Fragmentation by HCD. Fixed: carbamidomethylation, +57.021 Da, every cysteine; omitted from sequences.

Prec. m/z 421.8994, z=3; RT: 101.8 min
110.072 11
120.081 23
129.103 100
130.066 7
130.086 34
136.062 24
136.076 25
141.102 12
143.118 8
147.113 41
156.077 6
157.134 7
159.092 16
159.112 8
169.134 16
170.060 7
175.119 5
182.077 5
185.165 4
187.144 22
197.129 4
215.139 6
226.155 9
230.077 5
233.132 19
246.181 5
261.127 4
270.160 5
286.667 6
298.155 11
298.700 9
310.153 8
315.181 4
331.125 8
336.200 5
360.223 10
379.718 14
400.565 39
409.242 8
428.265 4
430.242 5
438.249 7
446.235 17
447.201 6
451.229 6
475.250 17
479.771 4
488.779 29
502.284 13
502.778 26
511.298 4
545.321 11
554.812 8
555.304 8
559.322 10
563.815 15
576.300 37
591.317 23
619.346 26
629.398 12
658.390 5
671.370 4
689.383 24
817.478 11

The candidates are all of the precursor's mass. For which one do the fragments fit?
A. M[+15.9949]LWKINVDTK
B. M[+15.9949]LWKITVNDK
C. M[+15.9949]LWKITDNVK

C, namely M[+15.9949]LWKITDNVK. Series b and y, matched ions: 8 for A, 9 for B and 11 for C.

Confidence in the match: 0.99
Fragment annotation:
y_1: 147.113
y_2: 246.181
y_3: 360.223
y_4: 475.250
y_5: 576.300
y_6: 689.383
y_7: 817.478
y_7^2: 409.242
y_8^2: 502.284
b_2: 261.127
b_3: 447.201
y_1-H2O: 129.103
y_1-NH3: 130.086
b_2-CH4SO: 197.129
a_2: 233.132
p-CH4SO^3: 400.565
internal-TDN: 331.125
internal-LWK: 428.265
Imm-W: 159.092